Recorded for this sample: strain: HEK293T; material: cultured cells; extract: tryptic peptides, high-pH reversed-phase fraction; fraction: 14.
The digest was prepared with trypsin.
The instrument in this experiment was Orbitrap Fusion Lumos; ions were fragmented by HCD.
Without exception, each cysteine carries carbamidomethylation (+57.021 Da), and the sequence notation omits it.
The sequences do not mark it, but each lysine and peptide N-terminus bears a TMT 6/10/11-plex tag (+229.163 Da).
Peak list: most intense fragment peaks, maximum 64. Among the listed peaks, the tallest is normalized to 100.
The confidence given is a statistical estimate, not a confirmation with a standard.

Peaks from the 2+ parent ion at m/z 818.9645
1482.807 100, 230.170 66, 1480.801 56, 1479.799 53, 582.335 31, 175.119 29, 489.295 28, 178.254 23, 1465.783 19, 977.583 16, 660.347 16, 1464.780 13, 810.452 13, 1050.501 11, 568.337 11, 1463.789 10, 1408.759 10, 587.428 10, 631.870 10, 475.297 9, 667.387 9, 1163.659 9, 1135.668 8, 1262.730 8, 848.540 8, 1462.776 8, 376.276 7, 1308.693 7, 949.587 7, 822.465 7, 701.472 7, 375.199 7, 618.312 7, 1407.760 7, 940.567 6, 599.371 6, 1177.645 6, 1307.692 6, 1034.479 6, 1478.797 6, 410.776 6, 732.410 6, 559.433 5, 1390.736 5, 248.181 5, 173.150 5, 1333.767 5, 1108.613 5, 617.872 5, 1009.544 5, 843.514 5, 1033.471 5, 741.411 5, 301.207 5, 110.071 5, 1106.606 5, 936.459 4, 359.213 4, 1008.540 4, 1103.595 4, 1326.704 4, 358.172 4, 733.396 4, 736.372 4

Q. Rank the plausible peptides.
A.
1) KNFEWVAER	very high

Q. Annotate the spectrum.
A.
175.119	y1
375.199	y3
660.347	y5
936.459	y7
1050.501	y8
587.428	b1
701.472	b2
848.540	b3
977.583	b4
489.295	b4^2
1163.659	b5
582.335	b5^2
1262.730	b6
631.870	b6^2
1333.767	b7
667.387	b7^2
358.172	y3-NH3
1033.471	y8-NH3
559.433	a1
949.587	a4
1135.668	a5
810.452	precursor-NH3^2
230.170	intact tag
1034.479	y8-NH3 iso1